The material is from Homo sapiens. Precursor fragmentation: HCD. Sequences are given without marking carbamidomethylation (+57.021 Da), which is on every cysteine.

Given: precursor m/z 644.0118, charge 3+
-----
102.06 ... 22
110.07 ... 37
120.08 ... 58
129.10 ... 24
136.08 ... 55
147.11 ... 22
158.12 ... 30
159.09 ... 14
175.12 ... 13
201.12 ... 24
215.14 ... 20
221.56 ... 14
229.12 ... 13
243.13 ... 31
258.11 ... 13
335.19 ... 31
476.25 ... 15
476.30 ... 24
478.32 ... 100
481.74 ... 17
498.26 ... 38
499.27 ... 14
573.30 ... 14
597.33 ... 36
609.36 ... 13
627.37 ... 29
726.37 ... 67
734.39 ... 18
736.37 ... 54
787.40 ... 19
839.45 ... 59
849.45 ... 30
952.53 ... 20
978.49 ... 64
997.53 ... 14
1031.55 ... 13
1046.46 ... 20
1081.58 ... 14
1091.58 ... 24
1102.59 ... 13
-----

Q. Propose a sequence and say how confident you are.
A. KAFEPYLEILEVYSTK
How sure: very high, 99%

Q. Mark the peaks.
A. y1+ at 147.11 | y3+ at 335.19 | y4+ at 498.26 | y5+ at 597.33 | y6+ at 726.37 | y7+ at 839.45 | y8+ at 952.53 | y9+ at 1081.58 | b4+ at 476.25 | b5+ at 573.30 | b6+ at 736.37 | b7+ at 849.45 | b8+ at 978.49 | b9+ at 1091.58 | y1-H2O+ at 129.10 | y3-H2O++ at 159.09 | int EV-CO at 201.12 | int LE-CO at 215.14 | int EV at 229.12 | int LE at 243.13 | E immonium at 102.06 | F immonium at 120.08 | Y immonium at 136.08

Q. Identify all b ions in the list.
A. b4, b5, b6, b7, b8 and b9.

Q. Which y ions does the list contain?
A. y1, y3, y4, y5, y6, y7, y8 and y9.